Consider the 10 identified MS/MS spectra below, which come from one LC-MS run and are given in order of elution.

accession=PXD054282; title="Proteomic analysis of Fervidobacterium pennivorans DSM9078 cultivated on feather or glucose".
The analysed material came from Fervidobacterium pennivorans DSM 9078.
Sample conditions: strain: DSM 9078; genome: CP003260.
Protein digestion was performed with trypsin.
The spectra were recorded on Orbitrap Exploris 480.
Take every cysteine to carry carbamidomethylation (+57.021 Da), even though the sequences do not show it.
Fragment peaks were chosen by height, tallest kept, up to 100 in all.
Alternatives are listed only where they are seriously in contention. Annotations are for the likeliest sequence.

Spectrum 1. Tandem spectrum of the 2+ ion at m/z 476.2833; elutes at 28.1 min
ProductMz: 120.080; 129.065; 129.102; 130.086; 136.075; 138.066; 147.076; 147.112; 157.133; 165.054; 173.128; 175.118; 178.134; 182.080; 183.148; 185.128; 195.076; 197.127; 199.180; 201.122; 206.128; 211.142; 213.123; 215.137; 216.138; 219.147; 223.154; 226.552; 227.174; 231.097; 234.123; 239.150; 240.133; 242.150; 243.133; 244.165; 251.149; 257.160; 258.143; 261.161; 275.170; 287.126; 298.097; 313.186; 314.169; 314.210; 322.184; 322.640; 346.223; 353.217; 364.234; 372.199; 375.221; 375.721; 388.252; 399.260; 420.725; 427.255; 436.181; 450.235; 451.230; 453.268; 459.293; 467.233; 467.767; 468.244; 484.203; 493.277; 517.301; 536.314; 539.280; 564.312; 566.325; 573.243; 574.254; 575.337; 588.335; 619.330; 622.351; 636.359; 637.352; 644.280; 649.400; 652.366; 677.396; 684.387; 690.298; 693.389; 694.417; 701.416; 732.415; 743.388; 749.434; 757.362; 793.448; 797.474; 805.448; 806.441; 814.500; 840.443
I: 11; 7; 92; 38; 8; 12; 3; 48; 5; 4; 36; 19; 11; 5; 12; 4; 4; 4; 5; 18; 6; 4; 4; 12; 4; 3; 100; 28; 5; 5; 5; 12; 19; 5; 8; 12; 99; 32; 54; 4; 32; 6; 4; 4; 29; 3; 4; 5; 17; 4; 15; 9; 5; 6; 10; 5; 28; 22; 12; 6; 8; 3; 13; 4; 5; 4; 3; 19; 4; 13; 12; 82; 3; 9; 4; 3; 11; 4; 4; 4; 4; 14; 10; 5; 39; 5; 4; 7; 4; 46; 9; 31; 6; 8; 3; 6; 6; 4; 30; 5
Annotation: 129.10 = y_1-H2O, 130.09 = y_1-NH3, 147.11 = y_1, 157.13 = AI-CO internal, 185.13 = AI internal, 199.18 = LL-CO internal, 223.15 = a_2, 227.17 = LL internal, 242.15 = IQ internal, 251.15 = b_2, 257.16 = y_2-H2O, 258.14 = y_2-NH3, 275.17 = y_2, 313.19 = AIQ internal, 314.17 = LEA internal, 346.22 = b_3-H2O, 364.23 = b_3, 388.25 = y_3, 427.26 = LLEA internal, 459.29 = y_4, 467.77 = precursor-NH3^2, 493.28 = b_4, 536.31 = a_5, 564.31 = b_5, 588.34 = y_5, 649.40 = a_6, 677.40 = b_6, 684.39 = y_6-NH3, 701.42 = y_6, 797.47 = y_7-NH3, 805.45 = b_7, 814.50 = y_7
First choice: HLLEAIQK (prob. 0.99)
PTMs: none
Monoisotopic mass: 950.5549 Da
Protein match: UDP-N-acetylmuramyl-tripeptide synthetase (murE, H9UAV4)
Taxon: Fervidobacterium pennivorans
Probable co-eluting peptide: EIKDAILAHCEK, 3+, precursor 476.25. Ions: 243.13 = b_2, 436.18 = y_3, 573.24 = y_4, 644.28 = y_5, 757.36 = y_6

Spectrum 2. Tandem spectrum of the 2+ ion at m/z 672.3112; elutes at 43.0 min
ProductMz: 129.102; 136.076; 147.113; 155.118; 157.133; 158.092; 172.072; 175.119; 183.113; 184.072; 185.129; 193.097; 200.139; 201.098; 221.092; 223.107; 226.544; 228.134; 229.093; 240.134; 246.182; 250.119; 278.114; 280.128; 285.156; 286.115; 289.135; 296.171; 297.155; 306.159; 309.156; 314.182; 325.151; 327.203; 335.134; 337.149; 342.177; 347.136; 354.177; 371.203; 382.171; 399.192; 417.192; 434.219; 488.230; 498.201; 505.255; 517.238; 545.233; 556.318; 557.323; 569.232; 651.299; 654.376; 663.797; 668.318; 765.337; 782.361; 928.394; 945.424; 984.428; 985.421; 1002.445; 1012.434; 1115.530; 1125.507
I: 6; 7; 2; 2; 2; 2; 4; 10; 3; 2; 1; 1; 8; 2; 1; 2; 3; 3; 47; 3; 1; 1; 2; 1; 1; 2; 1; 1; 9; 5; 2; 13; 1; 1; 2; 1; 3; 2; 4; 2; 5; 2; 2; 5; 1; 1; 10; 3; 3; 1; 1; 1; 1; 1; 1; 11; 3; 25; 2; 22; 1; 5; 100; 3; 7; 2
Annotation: 136.08 = Imm-Y, 158.09 = y_1-NH3, 172.07 = GN internal, 175.12 = y_1, 193.10 = GY-CO internal, 200.14 = NI-CO internal, 201.10 = a_3, 221.09 = GY internal, 228.13 = NI internal, 229.09 = b_3, 250.12 = YN-CO internal, 278.11 = YN internal, 285.16 = GNI internal, 289.14 = y_2-NH3, 306.16 = y_2, 314.18 = a_4, 325.15 = b_4-NH3, 335.13 = GYN internal, 342.18 = b_4, 382.17 = b_5-NH3, 417.19 = y_3-NH3, 434.22 = y_3, 488.23 = y_4-NH3, 498.20 = GYNY internal, 505.26 = y_4, 545.23 = b_6-NH3, 663.80 = precursor-NH3^2, 668.32 = y_5, 765.34 = y_6-NH3, 782.36 = y_6, 928.39 = y_7-NH3, 945.42 = y_7, 985.42 = y_8-NH3, 1002.45 = y_8, 1115.53 = y_9
First choice: GGNIGYNYAQMR (prob. 0.99)
PTMs: none
Monoisotopic mass: 1342.6088 Da
Protein match: Probable endonuclease 4 (nfo, H9UCY9)
Taxon: Fervidobacterium pennivorans

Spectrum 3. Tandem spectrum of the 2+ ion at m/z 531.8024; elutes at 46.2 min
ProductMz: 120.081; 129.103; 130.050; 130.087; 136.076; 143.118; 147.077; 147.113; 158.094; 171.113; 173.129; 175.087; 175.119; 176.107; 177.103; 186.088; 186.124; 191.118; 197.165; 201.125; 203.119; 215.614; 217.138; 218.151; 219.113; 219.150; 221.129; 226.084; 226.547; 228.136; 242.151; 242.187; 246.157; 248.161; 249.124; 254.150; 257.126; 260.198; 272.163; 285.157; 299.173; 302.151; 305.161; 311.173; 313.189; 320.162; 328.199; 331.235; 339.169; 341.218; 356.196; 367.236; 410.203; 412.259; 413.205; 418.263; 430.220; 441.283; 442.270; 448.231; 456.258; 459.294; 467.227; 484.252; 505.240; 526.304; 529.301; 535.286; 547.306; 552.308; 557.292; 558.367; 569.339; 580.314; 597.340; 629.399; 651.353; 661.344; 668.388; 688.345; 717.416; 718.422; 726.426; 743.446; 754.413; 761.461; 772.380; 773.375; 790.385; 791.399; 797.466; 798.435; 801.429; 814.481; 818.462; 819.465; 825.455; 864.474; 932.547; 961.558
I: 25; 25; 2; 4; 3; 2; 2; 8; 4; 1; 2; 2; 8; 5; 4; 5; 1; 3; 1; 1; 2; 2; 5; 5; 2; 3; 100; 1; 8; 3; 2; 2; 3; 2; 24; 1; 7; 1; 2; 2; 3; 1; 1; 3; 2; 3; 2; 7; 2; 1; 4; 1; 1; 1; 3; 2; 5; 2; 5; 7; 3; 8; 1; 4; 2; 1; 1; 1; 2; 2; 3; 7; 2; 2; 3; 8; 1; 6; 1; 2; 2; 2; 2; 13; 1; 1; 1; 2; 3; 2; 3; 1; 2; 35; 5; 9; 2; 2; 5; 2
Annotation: 120.08 = Imm-F, 129.10 = y_1-H2O, 130.09 = y_1-NH3, 143.12 = AV-CO internal, 147.11 = y_1, 158.09 = AN-CO internal, 171.11 = AV internal, 186.09 = AN internal, 191.12 = FA-CO internal, 201.13 = y_2-NH3, 218.15 = y_2, 219.11 = FA internal, 221.13 = a_2, 228.14 = VQ internal, 242.15 = QL internal, 249.12 = b_2, 257.13 = ANA internal, 285.16 = NAV internal, 299.17 = AVQ internal, 302.15 = b_3-H2O, 313.19 = QLA internal, 320.16 = b_3, 331.24 = y_3, 341.22 = VQL internal, 356.20 = ANAV internal, 412.26 = AVQL internal, 441.28 = y_4-H2O, 442.27 = y_4-NH3, 459.29 = y_4, 505.24 = b_5, 558.37 = y_5, 629.40 = y_6, 743.45 = y_7, 814.48 = y_8, 961.56 = y_9
First choice: TFANAVQLAK (prob. 0.99)
PTMs: none
Monoisotopic mass: 1061.5869 Da
Protein match: Alpha-mannosidase (Ferpe_1013, H9UC79)
Taxon: Fervidobacterium pennivorans

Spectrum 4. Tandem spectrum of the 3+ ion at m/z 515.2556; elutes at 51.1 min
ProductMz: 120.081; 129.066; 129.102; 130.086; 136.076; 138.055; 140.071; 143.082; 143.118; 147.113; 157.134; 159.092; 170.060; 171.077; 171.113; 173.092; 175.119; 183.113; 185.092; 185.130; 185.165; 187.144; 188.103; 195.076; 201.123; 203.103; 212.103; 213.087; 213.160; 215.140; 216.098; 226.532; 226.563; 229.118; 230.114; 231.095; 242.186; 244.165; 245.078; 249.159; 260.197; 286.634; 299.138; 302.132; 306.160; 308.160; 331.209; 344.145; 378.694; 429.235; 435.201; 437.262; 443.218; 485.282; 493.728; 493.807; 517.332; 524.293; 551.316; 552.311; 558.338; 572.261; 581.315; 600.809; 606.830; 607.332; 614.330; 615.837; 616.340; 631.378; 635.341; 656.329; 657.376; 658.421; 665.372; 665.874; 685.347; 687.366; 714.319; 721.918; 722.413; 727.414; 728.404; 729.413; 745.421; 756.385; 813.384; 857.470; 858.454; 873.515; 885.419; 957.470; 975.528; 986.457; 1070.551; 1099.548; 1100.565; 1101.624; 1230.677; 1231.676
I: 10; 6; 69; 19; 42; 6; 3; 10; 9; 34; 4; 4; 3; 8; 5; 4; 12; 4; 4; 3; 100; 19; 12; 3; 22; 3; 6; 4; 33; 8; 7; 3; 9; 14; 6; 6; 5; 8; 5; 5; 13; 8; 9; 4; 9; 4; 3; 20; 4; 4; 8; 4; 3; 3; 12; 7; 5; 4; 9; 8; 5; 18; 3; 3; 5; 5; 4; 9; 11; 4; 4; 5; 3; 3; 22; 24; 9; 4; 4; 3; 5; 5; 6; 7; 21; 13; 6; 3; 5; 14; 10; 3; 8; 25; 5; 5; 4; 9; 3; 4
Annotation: 175.12 = y_1, 188.10 = a_2, 216.10 = b_2, 286.63 = y_4^2, 306.16 = y_2, 378.69 = y_6^2, 435.20 = y_3, 443.22 = y_7^2, 572.26 = y_4, 600.81 = y_10^2, 656.33 = y_11-NH3^2, 685.35 = y_5, 756.39 = y_6, 885.42 = y_7, 1099.55 = y_9
First choice: NTQTITEALHEMR (prob. 0.99)
PTMs: none
Monoisotopic mass: 1542.7460 Da
Protein match: Mg/Co/Ni transporter MgtE with CBS domain (Ferpe_1501, H9UDH7)
Taxon: Fervidobacterium pennivorans
Probable co-eluting peptide: VIVEDLKNNGSLIK, 3+, precursor 514.63. Ions: 147.11 = y_1, 213.16 = b_2, 260.20 = y_2, 517.33 = y_5, 631.38 = y_6, 745.42 = y_7, 873.52 = y_8, 1101.62 = y_10, 1230.68 = y_11

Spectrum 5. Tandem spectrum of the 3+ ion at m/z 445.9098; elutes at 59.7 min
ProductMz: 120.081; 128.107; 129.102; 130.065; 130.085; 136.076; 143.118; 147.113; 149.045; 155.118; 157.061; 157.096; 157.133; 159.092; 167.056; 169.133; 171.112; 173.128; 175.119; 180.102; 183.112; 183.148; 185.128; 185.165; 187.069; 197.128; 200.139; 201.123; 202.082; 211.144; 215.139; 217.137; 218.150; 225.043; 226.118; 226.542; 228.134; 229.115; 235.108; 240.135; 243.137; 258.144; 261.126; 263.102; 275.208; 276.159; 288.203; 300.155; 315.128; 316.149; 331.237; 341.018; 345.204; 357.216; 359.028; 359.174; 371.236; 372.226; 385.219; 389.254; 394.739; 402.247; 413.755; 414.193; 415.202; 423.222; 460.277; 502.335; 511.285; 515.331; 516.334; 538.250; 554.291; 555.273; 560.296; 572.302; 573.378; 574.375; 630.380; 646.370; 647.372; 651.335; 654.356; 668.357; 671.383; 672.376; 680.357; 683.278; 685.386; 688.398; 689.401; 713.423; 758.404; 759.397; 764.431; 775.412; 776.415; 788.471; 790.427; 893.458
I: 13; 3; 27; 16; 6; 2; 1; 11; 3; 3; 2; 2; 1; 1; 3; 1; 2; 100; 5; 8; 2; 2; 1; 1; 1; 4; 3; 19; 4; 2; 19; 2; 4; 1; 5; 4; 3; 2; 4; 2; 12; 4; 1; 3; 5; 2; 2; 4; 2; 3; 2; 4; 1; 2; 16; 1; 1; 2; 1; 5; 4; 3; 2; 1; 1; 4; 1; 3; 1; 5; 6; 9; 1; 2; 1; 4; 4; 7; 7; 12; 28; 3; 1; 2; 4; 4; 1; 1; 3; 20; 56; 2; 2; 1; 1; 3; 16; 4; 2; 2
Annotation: 120.08 = Imm-F, 129.10 = y_1-H2O, 130.09 = y_1-NH3, 147.11 = y_1, 202.08 = b_2, 258.14 = y_2-H2O, 276.16 = y_2, 423.22 = y_3, 511.29 = y_8^2, 538.25 = y_4, 554.29 = b_5-H2O, 555.27 = b_5-NH3, 572.30 = b_5, 651.34 = y_5, 668.36 = b_6-NH3, 685.39 = b_6, 893.46 = y_7
First choice: SNIKELIDFEK (prob. 0.90)
PTMs: none
Monoisotopic mass: 1334.7082 Da
Protein match: Replication restart protein PriA (priA, H9UED1)
Taxon: Fervidobacterium pennivorans

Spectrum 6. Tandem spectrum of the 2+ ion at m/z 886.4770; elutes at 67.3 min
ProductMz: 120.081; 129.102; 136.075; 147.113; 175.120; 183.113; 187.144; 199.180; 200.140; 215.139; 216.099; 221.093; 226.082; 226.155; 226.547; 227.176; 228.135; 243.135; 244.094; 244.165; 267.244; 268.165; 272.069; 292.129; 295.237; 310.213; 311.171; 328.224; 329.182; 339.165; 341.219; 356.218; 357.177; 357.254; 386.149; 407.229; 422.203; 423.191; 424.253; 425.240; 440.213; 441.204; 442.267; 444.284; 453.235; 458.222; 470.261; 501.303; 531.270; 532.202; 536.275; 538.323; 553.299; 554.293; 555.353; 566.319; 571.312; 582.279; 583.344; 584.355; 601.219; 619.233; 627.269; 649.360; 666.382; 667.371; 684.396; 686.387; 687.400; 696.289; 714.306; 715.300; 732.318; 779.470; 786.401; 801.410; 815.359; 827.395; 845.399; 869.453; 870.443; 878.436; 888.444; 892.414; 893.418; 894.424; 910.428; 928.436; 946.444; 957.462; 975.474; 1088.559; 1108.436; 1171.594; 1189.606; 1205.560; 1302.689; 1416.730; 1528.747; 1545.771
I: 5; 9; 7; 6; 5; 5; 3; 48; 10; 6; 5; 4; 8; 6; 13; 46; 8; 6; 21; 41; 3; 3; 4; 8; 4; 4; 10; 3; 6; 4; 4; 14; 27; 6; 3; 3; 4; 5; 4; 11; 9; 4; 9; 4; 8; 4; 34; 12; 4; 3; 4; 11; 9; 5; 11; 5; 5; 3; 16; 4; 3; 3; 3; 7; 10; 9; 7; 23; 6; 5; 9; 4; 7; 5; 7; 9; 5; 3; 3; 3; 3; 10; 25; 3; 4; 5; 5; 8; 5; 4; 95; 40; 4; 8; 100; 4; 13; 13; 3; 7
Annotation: 129.10 = y_1-H2O, 147.11 = y_1, 187.14 = IT-CO internal, 199.18 = a_2, 200.14 = NI-CO internal, 215.14 = IT internal, 216.10 = EN-CO internal, 226.08 = EN-H2O internal, 226.16 = y_2-H2O, 227.18 = b_2, 228.14 = NI internal, 243.14 = LE internal, 244.09 = EN internal, 244.17 = y_2, 311.17 = NIT-H2O internal, 328.22 = a_3, 329.18 = NIT internal, 339.17 = LEN-H2O internal, 356.22 = b_3, 357.18 = LEN internal, 442.27 = a_4, 444.28 = y_4, 453.24 = b_4-NH3, 458.22 = ENIT internal, 470.26 = b_4, 501.30 = y_5, 536.28 = y_11-NH3^2, 555.35 = a_5, 566.32 = b_5-NH3, 583.34 = b_5, 666.38 = b_6-H2O, 667.37 = b_6-NH3, 684.40 = b_6, 686.39 = y_7, 779.47 = b_7-H2O, 801.41 = y_8, 888.44 = y_9, 957.46 = y_10-H2O, 975.47 = y_10, 1088.56 = y_11, 1171.59 = y_12-H2O, 1189.61 = y_12, 1302.69 = y_13, 1416.73 = y_14, 1528.75 = y_15-NH3, 1545.77 = y_15
First choice: LLENITISSDGQGSLPK (prob. 0.99)
PTMs: none
Monoisotopic mass: 1770.9363 Da
Protein match: Isoaspartyl dipeptidase (Ferpe_1634, H9UDV0)
Taxon: Fervidobacterium pennivorans

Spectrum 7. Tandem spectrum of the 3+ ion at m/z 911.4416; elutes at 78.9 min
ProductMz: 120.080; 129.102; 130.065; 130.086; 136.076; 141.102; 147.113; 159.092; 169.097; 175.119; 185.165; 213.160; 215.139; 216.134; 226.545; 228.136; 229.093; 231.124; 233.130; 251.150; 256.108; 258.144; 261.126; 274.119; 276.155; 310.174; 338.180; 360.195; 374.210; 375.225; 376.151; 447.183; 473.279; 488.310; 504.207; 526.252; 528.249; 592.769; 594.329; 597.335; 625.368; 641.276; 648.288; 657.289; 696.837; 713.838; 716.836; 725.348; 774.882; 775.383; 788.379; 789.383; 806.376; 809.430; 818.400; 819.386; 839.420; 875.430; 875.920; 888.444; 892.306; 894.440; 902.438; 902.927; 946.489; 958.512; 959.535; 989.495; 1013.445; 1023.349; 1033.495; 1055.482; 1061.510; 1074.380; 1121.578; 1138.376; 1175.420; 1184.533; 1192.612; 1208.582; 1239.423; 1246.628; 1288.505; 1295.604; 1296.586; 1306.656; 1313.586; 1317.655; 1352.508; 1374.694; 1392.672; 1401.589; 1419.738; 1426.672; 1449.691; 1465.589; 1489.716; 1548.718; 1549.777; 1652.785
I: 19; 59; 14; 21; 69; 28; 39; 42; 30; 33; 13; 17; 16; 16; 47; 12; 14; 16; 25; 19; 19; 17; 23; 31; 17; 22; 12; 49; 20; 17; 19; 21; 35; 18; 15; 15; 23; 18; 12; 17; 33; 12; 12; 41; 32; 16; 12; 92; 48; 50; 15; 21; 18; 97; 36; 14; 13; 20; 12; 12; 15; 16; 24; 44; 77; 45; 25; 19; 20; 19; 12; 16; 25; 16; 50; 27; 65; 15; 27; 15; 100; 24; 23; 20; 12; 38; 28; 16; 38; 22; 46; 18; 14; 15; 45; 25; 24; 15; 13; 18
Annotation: 120.08 = Imm-F, 129.10 = y_1-H2O, 130.09 = y_1-NH3, 136.08 = Imm-Y, 147.11 = y_1, 159.09 = Imm-W, 216.13 = b_2, 258.14 = y_2-H2O, 276.16 = y_2, 375.23 = y_3, 488.31 = y_4, 528.25 = b_9^2, 592.77 = b_10^2, 594.33 = b_5, 625.37 = y_5, 648.29 = b_11-H2O^2, 657.29 = b_11^2, 713.84 = b_12^2, 774.88 = y_12^2, 775.38 = y_12^2 iso1, 806.38 = b_14^2, 839.42 = b_7, 958.51 = y_7, 1055.48 = b_9, 1121.58 = y_8, 1184.53 = b_10, 1192.61 = y_9, 1306.66 = y_10, 1313.59 = b_11, 1419.74 = y_11, 1426.67 = b_12
First choice: SKHLQNMTDEELNAYFWHLVEK (prob. 0.99)
PTMs: none
Monoisotopic mass: 2731.3064 Da
Protein match: D-ornithine 4,5-aminomutase S subunit (Ferpe_1993, H9UEU8)
Taxon: Fervidobacterium pennivorans

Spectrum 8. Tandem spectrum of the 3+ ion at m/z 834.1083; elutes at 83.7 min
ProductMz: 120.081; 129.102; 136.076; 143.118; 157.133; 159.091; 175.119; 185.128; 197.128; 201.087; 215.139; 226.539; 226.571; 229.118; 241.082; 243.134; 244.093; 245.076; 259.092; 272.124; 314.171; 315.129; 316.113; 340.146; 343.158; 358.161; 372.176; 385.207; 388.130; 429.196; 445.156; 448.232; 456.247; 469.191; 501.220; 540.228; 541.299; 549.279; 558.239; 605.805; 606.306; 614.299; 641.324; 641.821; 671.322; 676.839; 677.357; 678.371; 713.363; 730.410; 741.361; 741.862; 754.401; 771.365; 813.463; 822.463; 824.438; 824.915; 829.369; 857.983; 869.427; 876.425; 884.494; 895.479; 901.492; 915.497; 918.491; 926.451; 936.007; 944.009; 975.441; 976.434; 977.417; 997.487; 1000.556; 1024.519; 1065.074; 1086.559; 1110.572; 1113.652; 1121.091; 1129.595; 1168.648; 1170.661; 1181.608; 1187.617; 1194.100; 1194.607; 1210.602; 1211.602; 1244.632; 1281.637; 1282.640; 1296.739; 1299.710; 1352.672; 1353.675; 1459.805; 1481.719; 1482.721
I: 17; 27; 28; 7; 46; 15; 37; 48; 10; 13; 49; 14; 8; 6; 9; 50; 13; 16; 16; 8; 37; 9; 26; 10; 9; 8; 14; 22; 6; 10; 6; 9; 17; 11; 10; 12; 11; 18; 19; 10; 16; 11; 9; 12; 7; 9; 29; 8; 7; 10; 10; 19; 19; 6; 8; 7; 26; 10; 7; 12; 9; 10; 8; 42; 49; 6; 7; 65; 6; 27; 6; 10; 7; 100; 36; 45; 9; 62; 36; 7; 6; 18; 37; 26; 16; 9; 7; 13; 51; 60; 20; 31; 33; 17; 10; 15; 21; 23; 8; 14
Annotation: 120.08 = Imm-F, 136.08 = Imm-Y, 175.12 = y_1, 215.14 = a_2, 243.13 = b_2, 244.09 = GDA internal, 315.13 = GDAA internal, 372.18 = b_3, 429.20 = EELG internal, 501.22 = b_4, 614.30 = b_5, 671.32 = b_6, 730.41 = y_12^2, 813.46 = y_6, 822.46 = y_14^2, 857.98 = y_15^2, 884.49 = y_7, 915.50 = y_16^2, 944.01 = y_17^2, 1000.56 = y_18^2, 1065.07 = y_19^2, 1121.09 = y_20-NH3^2, 1129.60 = y_20^2, 1168.65 = y_10, 1194.10 = y_21^2, 1194.61 = y_21^2 iso1, 1296.74 = y_11, 1459.81 = y_12
First choice: IEEELGDAAIYKGLNAFYSIKR (prob. 0.99)
PTMs: none
Monoisotopic mass: 2499.3009 Da
Protein match: Enolase (eno, H9UEN1)
Taxon: Fervidobacterium pennivorans

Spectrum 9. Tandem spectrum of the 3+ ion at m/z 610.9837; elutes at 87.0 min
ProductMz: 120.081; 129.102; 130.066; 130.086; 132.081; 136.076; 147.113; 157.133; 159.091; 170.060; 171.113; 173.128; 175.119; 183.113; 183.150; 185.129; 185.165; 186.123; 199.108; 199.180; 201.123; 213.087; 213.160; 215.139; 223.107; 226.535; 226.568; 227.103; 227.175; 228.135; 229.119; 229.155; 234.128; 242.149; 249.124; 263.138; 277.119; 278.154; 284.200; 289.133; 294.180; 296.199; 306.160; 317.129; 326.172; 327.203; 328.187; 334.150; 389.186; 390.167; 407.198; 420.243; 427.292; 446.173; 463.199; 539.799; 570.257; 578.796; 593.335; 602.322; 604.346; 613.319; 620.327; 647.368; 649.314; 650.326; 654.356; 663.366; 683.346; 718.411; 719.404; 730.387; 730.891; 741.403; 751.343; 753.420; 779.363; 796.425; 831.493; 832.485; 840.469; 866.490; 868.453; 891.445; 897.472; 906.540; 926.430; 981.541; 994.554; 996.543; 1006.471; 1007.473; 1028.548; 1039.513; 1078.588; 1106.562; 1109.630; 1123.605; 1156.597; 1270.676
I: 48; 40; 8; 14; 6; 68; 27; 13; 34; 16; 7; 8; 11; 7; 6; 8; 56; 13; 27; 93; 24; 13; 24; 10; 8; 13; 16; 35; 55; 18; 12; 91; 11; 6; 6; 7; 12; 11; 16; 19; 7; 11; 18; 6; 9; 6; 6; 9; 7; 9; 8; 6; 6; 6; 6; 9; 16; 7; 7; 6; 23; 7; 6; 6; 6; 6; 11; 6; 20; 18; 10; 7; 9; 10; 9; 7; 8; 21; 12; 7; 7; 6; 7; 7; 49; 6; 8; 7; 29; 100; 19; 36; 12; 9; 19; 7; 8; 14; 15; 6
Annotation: 120.08 = Imm-F, 129.10 = y_1-H2O, 130.09 = y_1-NH3, 147.11 = y_1, 159.09 = Imm-W, 294.18 = y_2, 306.16 = a_2, 334.15 = b_2, 463.20 = b_3, 578.80 = y_11^2, 604.35 = y_5, 741.40 = y_6, 840.47 = y_7, 1028.55 = y_9, 1156.60 = y_11
First choice: WFEVLGAGMVHPNVFK (prob. 0.90)
PTMs: none
Monoisotopic mass: 1829.9287 Da
Protein match: Phenylalanine--tRNA ligase alpha subunit (pheS, H9UCV2)
Taxon: Fervidobacterium pennivorans
Probable co-eluting peptide: IIVTLLYEMK, 2+, precursor 611.86. Ions: 227.18 = b_2, 278.15 = y_2, 407.20 = y_3, 427.29 = b_4, 570.26 = y_4, 683.35 = y_5, 796.43 = y_6, 897.47 = y_7, 996.54 = y_8, 1109.63 = y_9

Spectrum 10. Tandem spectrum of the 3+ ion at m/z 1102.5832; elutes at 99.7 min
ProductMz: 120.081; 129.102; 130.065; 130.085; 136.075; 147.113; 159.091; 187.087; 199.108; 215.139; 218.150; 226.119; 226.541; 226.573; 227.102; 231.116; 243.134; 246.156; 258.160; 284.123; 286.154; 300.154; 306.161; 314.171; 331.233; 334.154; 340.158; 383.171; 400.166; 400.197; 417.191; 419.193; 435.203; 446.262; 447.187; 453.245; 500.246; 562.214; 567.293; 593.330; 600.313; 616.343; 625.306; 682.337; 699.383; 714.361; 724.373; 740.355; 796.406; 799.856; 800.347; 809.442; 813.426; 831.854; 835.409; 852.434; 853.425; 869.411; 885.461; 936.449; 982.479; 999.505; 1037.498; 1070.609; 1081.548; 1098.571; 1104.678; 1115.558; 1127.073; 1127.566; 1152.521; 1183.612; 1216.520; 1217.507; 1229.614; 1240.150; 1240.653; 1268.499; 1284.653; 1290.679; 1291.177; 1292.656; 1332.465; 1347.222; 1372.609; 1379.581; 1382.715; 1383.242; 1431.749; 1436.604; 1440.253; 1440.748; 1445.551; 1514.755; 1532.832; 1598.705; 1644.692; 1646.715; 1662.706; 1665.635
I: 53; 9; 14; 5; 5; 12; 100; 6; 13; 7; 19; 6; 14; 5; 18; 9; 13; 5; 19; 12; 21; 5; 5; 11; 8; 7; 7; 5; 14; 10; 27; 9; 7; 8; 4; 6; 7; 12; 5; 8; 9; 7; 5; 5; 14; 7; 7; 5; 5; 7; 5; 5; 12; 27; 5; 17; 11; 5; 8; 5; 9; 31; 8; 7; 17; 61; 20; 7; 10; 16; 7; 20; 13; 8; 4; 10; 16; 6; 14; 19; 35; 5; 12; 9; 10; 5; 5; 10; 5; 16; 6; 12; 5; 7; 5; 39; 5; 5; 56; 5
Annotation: 120.08 = Imm-F, 215.14 = a_2, 243.13 = b_2, 246.16 = y_2, 314.17 = b_3, 616.34 = y_5, 809.44 = b_8-H2O, 1127.07 = y_19^2, 1127.57 = y_19^2 iso1, 1183.61 = y_20^2, 1240.15 = y_21^2, 1240.65 = y_21^2 iso1, 1290.68 = y_22^2, 1291.18 = y_22^2 iso1, 1347.22 = y_23^2, 1382.72 = y_24^2, 1431.75 = y_25-NH3^2, 1440.25 = y_25^2, 1440.75 = y_25^2 iso1
First choice: LEALDALTIINTFSNLEVLSNRFDQLEAR (prob. 0.90)
PTMs: none
Monoisotopic mass: 3304.7303 Da
Protein match: S-layer protein (Ferpe_0779, H9UBK3)
Taxon: Fervidobacterium pennivorans